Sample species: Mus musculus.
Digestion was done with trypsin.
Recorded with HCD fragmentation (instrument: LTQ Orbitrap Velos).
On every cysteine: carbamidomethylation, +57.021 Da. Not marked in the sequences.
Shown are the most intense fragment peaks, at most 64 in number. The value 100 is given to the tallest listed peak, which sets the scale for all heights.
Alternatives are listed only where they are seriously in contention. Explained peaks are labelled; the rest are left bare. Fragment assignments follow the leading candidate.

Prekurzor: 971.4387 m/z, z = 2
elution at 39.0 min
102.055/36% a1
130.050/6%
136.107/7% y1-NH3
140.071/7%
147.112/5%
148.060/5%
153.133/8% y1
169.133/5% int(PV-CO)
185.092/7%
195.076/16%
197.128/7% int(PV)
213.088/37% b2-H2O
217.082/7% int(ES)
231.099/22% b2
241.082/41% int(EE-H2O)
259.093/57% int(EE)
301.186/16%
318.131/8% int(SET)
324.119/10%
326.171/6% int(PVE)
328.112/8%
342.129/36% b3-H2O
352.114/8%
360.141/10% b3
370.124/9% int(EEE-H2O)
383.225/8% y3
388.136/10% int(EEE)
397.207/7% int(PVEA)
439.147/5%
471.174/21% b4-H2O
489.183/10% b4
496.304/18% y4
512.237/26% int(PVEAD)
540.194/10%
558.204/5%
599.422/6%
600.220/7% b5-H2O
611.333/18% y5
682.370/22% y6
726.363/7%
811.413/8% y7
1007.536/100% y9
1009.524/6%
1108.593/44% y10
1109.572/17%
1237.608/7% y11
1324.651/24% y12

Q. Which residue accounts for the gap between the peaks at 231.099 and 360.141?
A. The step is 129.042; glutamate (E) has residue mass 129.043 and matches it.

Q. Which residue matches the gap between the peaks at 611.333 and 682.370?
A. The interval measures 71.037 and matches alanine (A), residue mass 71.037.

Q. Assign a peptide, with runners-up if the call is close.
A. ETEEESETPVEADLTEK(+6.02), probability 0.99

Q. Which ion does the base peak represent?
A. The m/z 1007.536 peak is y9, meaning the last 9 residues (PVEADLTEK), charge 1+.

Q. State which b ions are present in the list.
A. b2, b3 and b4.